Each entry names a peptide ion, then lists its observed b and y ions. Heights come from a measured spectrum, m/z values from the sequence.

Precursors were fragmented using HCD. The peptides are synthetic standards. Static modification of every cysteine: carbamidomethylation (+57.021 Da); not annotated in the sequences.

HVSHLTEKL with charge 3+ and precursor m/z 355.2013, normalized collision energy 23
132.102, 38 = y1+
231.116, 63 = b4++
237.135, 37 = b2+
260.197, 38 = y2+
287.658, 23 = b5++
302.189, 17 = y5++
324.167, 14 = b3+
338.182, 33 = b6++
370.719, 8 = y6++
389.239, 14 = y3+
402.704, 37 = b7++
414.235, 20 = y7++
461.226, 100 = b4+
463.769, 28 = y8++
466.751, 51 = b8++
490.287, 88 = y4+
574.310, 12 = b5+
603.371, 31 = y5+
675.357, 7 = b6+
740.430, 2 = y6+
804.400, 15 = b7+

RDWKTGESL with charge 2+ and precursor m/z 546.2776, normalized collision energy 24
132.102, 6 = y1+
219.134, 50 = y2+
272.135, 46 = b2+
405.198, 12 = y4+
437.214, 98 = b7++
458.215, 21 = b3+
480.730, 100 = b8++
506.246, 21 = y5+
586.310, 55 = b4+
634.341, 6 = y6+
687.357, 30 = b5+
744.379, 14 = b6+
820.420, 42 = y7+
873.421, 45 = b7+

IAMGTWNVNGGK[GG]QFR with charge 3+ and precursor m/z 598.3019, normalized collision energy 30
175.119, 27 = y1+
185.128, 61 = b2+
316.169, 4 = b3+
322.187, 15 = y2+
450.246, 22 = y3+
460.738, 8 = y7++
510.273, 6 = y8++
567.294, 19 = y9++
660.334, 27 = y10++
710.858, 7 = y11++
739.368, 29 = y12++
749.405, 14 = y5+
804.889, 30 = y13++
806.427, 51 = y6+
840.407, 23 = y14++
920.470, 100 = y7+
1019.538, 32 = y8+
1133.581, 35 = y9+
1319.660, 5 = y10+

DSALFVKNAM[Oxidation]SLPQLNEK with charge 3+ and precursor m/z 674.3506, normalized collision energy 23
147.113, 1 = y1+
203.066, 8 = b2+
274.103, 25 = b3+
364.701, 19 = y6++
387.187, 23 = b4+
390.198, 4 = y3+
421.243, 1 = y7++
473.753, 2 = b9++
503.282, 2 = y4+
534.256, 10 = b5+
547.271, 9 = b10++
573.795, 1 = y10++
590.787, 14 = b11++
633.324, 12 = b6+
647.329, 3 = b12++
694.864, 15 = y12++
695.855, 2 = b13++
728.394, 96 = y6+
744.398, 43 = y13++
817.932, 100 = y14++
841.478, 4 = y7+
874.474, 38 = y15++
875.462, 9 = b8+
909.993, 13 = y16++
928.510, 11 = y8+
946.499, 4 = b9+
1180.567, 6 = b11+
1260.625, 1 = y11+

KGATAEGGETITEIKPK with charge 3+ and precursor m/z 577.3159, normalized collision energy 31
147.113, 3 = y1+
244.166, 32 = y2+
257.161, 2 = b3+
279.648, 2 = b6++
308.158, 3 = b7++
336.669, 2 = b8++
358.221, 17 = y6++
372.261, 17 = y3+
401.190, 4 = b9++
414.763, 5 = y7++
451.714, 14 = b10++
465.287, 5 = y8++
485.345, 24 = y4+
558.288, 12 = b6+
558.780, 7 = b12++
586.830, 1 = y11++
614.387, 26 = y5+
615.310, 5 = b7+
672.331, 17 = b8+
686.870, 2 = y13++
715.435, 100 = y6+
737.393, 1 = y14++
792.417, 2 = b16++
801.374, 40 = b9+
828.519, 15 = y7+
902.421, 49 = b10+
929.567, 8 = y8+
1015.505, 8 = b11+
1116.553, 1 = b12+
1172.652, 1 = y11+
1245.596, 2 = b13+

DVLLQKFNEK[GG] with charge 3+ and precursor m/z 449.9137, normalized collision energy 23
215.103, 65 = b2+
261.156, 17 = y1+
328.187, 27 = b3+
390.198, 10 = y2+
441.271, 5 = b4+
454.235, 27 = y6++
504.241, 4 = y3+
510.777, 78 = y7++
567.319, 100 = y8++
651.310, 8 = y4+
779.405, 19 = y5+
907.463, 23 = y6+
1020.547, 3 = y7+

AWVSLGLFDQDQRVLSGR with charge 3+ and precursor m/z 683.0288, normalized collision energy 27
175.119, 2 = y1+
258.124, 67 = b2+
357.192, 10 = b3+
408.246, 7 = y7++
444.224, 5 = b4+
529.789, 11 = y9++
557.308, 2 = b5+
587.302, 5 = y10++
660.836, 17 = y11++
717.378, 12 = y12++
727.414, 1 = b7+
745.889, 87 = y13++
802.431, 23 = y14++
815.485, 3 = y7+
845.947, 100 = y15++
895.481, 76 = y16++

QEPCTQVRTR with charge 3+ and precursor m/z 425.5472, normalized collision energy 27
175.119, 1 = y1+
258.108, 3 = b2+
330.201, 1 = y5++
380.725, 7 = y6++
460.740, 13 = y7++
509.267, 100 = y8++
573.788, 3 = y9++

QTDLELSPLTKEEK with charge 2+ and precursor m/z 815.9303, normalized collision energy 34
147.113, 23 = y1+
230.114, 23 = b2+
276.155, 21 = y2+
345.140, 31 = b3+
405.198, 17 = y3+
422.742, 4 = y7++
458.225, 9 = b4+
533.293, 38 = y4+
587.267, 9 = b5+
634.341, 54 = y5+
742.878, 3 = b13++
747.425, 10 = y6+
751.901, 4 = y13++
844.477, 100 = y7+
931.509, 66 = y8+
1044.594, 54 = y9+
1173.636, 34 = y10+
1286.720, 12 = y11+
1401.747, 14 = y12+
1502.795, 3 = y13+

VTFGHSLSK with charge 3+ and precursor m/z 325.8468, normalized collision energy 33
147.113, 52 = y1+
201.123, 26 = b2+
234.145, 100 = y2+
286.164, 44 = y5++
314.674, 27 = y6++
347.229, 23 = y3+
388.208, 16 = y7++
415.214, 10 = b8++
434.261, 96 = y4+
542.272, 7 = b5+
571.320, 26 = y5+
628.341, 92 = y6+
775.410, 13 = y7+

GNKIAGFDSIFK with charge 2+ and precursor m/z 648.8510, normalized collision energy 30
147.113, 7 = y1+
294.181, 16 = y2+
300.167, 37 = b3+
407.265, 3 = y3+
413.251, 30 = b4+
484.288, 12 = b5+
494.297, 11 = y4+
541.309, 2 = b6+
609.324, 7 = y5+
620.340, 7 = y11++
688.378, 2 = b7+
756.393, 7 = y6+
803.405, 2 = b8+
813.414, 44 = y7+
884.451, 100 = y8+
890.437, 2 = b9+
997.535, 86 = y9+
1003.521, 4 = b10+
1150.589, 1 = b11+

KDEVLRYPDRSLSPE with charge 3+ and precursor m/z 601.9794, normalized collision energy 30
244.129, 6 = b2+
245.113, 44 = y2+
332.145, 4 = y3+
371.216, 3 = b6++
558.788, 3 = b9++
610.307, 3 = y10++
666.849, 8 = y11++
688.362, 6 = y6+
716.383, 13 = y12++
736.896, 1 = b12++
780.412, 11 = b13++
780.904, 44 = y13++
838.418, 100 = y14++
900.442, 3 = y8+

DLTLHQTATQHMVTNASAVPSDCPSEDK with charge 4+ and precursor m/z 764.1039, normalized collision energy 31
147.113, 5 = y1+
229.118, 5 = b2+
262.140, 5 = y2+
517.708, 49 = y9++
567.243, 5 = y10++
575.267, 21 = y5+
580.309, 4 = b5+
623.812, 10 = b11++
689.333, 15 = b12++
708.367, 6 = b6+
735.298, 15 = y6+
738.867, 30 = b13++
789.391, 11 = b14++
846.412, 23 = b15++
850.325, 7 = y7+
881.931, 36 = b16++
925.447, 22 = b17++
937.357, 18 = y8+
960.965, 17 = b18++
1010.499, 4 = b19++
1034.410, 100 = y9+
1109.559, 5 = b10+
1246.617, 4 = b11+

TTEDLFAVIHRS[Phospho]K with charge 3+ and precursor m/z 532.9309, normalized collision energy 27
147.113, 4 = y1+
203.103, 39 = b2+
304.139, 1 = y4++
360.681, 1 = y5++
445.734, 6 = y7++
447.172, 2 = b4+
470.212, 2 = y3+
519.268, 15 = y8++
575.810, 15 = y9++
607.271, 8 = y4+
633.324, 35 = y10++
697.845, 100 = y11++
720.355, 11 = y5+
748.369, 35 = y12++
819.424, 6 = y6+
890.461, 6 = y7+
1037.529, 2 = y8+